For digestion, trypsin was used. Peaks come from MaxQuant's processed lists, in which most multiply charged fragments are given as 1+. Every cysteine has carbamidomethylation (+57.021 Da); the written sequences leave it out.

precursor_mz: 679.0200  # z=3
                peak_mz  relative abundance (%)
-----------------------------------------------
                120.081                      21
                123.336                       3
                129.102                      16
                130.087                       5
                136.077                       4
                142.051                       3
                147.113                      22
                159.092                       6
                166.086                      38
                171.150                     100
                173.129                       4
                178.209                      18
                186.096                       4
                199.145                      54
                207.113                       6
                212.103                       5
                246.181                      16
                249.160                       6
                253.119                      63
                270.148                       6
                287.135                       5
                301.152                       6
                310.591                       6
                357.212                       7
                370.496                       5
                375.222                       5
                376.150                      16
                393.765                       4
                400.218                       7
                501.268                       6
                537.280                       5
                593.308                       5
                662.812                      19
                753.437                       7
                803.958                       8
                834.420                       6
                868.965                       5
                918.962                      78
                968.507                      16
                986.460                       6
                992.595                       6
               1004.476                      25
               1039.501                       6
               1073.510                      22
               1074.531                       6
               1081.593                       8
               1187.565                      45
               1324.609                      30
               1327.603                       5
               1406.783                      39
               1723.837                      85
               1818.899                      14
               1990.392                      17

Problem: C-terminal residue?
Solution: That is lysine (K).

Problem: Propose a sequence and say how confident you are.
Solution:
1. VVLGGTAIHNSTSFFEEVK, high

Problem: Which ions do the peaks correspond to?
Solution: 120.081 = imm. F; 129.102 = y1-H2O; 130.087 = y1-NH3; 147.113 = y1; 171.150 = a2; 199.145 = b2; 246.181 = y2; 287.135 = int(GGTA); 357.212 = y3-H2O; 375.222 = y3; 662.812 = y11 2+; 918.962 = y17 2+; 968.507 = y18 2+; 1073.510 = y9; 1187.565 = y10; 1324.609 = y11; 1723.837 = y16; 1818.899 = y17-H2O

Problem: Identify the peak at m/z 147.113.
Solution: The signal at m/z 147.113 corresponds to y1, namely the last residue (K), charge 1+.

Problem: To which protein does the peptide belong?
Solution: Vacuolar protein sorting-associated protein 45 (LOC113495991, A0A7E5VR75, Trichoplusia ni), residues 536 to 554.

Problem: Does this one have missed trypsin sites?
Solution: No missed cleavages.

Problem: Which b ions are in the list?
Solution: b2.